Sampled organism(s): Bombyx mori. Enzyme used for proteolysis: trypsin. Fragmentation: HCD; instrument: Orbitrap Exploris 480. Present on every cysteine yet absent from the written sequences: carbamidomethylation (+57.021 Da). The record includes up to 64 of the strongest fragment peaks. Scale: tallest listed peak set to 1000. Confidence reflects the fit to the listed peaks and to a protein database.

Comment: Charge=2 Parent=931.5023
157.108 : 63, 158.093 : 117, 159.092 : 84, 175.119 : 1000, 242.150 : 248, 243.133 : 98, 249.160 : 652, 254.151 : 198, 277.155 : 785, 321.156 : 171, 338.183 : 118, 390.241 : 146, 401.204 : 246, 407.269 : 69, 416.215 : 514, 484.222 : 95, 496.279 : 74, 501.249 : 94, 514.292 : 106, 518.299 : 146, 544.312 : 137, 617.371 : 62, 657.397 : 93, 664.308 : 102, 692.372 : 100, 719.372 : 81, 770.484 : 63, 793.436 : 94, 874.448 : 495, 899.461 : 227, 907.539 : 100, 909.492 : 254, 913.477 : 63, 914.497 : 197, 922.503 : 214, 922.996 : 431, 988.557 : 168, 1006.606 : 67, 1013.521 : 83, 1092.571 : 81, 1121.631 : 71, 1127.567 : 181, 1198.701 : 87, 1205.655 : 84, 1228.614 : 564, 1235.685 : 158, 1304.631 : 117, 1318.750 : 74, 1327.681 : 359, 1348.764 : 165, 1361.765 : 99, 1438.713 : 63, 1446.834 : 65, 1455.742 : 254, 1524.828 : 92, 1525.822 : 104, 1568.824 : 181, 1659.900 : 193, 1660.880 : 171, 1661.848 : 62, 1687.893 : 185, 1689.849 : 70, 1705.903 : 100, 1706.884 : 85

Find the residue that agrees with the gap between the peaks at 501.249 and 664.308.
Delta = 163.059; match: tyrosine (Y) (residue mass 163.063).

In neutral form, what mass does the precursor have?
From (m/z − 1.00728) × 2 we get 1860.990 Da.

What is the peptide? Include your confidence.
YLLQVTNRPIYYYR
ID confidence: 0.99

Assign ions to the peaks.
157.108: y1-H2O
158.093: y1-NH3
175.119: y1
242.150: int(LQ)
249.160: a2
277.155: b2
321.156: y2-NH3
338.183: y2
390.241: b3
484.222: y3-NH3
501.249: y3
518.299: b4
617.371: b5
664.308: y4
793.436: y12++
874.448: y6
922.503: p-H2O++
922.996: p-NH3++
988.557: b8
1013.521: y7-NH3
1127.567: y8-NH3
1198.701: b10
1228.614: y9-NH3
1327.681: y10-NH3
1361.765: b11
1455.742: y11-NH3
1524.828: b12
1525.822: b12 isotope
1568.824: y12-NH3
1659.900: a13
1687.893: b13
Likely co-fragmented peptide: GTIEIINDVHILKPGDK (2+), giving b4 401.204, y4 416.215, b5 514.292, y5 544.312, y6 657.397, y7 770.484, y8 907.539, y9 1006.606, b10 1092.571, y10 1121.631, b11 1205.655, y11 1235.685, b12 1318.750, y12 1348.764, b13 1446.834